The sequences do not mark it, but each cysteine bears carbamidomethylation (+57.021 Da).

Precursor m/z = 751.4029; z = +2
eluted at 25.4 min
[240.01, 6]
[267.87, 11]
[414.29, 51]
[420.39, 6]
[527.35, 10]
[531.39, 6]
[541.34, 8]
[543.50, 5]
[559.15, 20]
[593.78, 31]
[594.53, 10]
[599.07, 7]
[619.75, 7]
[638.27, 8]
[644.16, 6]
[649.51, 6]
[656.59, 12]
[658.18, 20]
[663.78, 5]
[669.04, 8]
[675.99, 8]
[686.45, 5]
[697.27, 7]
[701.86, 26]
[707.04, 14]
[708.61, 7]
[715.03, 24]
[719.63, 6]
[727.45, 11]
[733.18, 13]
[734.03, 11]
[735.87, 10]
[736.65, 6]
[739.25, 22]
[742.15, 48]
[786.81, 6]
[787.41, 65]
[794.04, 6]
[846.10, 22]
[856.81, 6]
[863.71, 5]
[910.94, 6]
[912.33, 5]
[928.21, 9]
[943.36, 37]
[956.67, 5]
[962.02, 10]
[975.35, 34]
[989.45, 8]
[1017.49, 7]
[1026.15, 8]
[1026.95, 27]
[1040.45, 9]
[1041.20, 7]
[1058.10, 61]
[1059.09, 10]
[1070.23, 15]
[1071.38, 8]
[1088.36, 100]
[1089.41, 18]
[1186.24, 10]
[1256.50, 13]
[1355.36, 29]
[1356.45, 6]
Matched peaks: 414.29 -> y4+, 527.35 -> y5+, 559.15 -> b5+, 593.78 -> y11++, 599.07 -> b6-NH3+, 638.27 -> y6-H2O+, 658.18 -> y12++, 697.27 -> b7-H2O+, 701.86 -> y13++, 715.03 -> b7+, 742.15 -> prec-H2O++, 787.41 -> y7+, 846.10 -> b8+, 943.36 -> y9+, 975.35 -> b9+, 1040.45 -> y10-H2O+, 1058.10 -> y10+, 1059.09 -> y10+ isotope, 1088.36 -> b10+, 1089.41 -> b10+ isotope, 1256.50 -> b12+, 1355.36 -> b13+, 1356.45 -> b13+ isotope
Call: VSEKDGVMEIPAVK, probability 0.99
Modified residues: none
Theoretical neutral mass: 1500.7858 Da
Precursor error: +3.6 ppm
Bonds covered: 11 of 13
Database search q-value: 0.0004
From protein: Phosphoglucosamine mutase (glmM, A0A2T5INY0)
Residues: 381-394

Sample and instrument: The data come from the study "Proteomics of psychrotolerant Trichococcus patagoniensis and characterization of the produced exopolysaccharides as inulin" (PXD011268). Sample source (organism): Trichococcus patagoniensis. Sample details: strain: DSM 18806T; material: cells; treatment: growth at 0 °C; extract: French press lysate, in-gel tryptic digest; fraction: gel slice b. Digest: trypsin. Fragment spectra were generated by CID and measured on LTQ Orbitrap. Expect fragment mass errors of up to 0.5 m/z.